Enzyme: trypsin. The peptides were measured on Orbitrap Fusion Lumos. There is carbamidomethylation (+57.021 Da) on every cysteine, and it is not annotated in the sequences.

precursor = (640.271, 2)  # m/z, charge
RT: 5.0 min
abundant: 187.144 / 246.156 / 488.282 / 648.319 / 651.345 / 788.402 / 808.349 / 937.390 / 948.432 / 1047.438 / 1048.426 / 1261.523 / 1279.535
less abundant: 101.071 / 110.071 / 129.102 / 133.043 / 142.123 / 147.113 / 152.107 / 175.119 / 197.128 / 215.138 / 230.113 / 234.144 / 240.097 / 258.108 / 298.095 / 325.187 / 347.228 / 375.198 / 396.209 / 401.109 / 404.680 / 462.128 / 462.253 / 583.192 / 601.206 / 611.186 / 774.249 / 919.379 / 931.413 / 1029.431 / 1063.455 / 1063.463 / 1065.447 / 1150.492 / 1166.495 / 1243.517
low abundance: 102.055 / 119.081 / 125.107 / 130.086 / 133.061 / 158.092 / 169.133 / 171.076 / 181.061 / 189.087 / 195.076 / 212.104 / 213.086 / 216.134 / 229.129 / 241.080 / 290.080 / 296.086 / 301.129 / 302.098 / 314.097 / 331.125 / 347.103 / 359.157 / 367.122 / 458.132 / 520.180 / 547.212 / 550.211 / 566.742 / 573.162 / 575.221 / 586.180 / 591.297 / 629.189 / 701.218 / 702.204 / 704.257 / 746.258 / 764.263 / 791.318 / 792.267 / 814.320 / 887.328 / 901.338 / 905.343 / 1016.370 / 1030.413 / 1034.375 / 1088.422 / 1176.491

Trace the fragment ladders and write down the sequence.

The precursor at m/z 640.271, charge 2+, has a neutral mass of 1278.527 Da.

The y series is read from the C-terminus and starts from water plus a proton (19.018):
y1 175.119: +156.101 = R
y2 246.156: +71.037 = A
y3 375.198: +129.042 = E
y4 488.282: +113.084 = L/I
y5 651.345: +163.063 = Y
y6 788.402: +137.057 = H
y7 948.432: +160.030 = C(+57.02)
y8 1063.463: +115.031 = D
y9 1150.492: +87.029 = S
Subtract the last y ion from the whole peptide (MH+): 129.04 = E

b series, read from the N-terminus, starting from a proton (1.007):
b? 792.267: +791.260 = a gap, left open
b? 905.343: +113.076 = L/I
End of the b ladder to MH+ - H2O: 356.18 = a gap, left open

The peptide that matches is ESDCHYLEAR, with a calculated mass of 1278.530 Da. The mass differences alone cannot distinguish L from I.

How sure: 0.99
Explained peaks:
a1	102.055
immonium H	110.071
immonium C(cam)	133.043
y1-NH3	158.092
y1	175.119
a2	189.087
y2-NH3	229.129
y2	246.156
b3-H2O	314.097
y3	375.198
y4	488.282
y9-H2O^2	566.742
b5-H2O	611.186
y5	651.345
a6	764.263
b6-H2O	774.249
y6	788.402
b6	792.267
b7-H2O	887.328
b7	905.343
y7-NH3	931.413
y7	948.432
b8-H2O	1016.370
y8	1063.463
y9	1150.492
parent	1279.535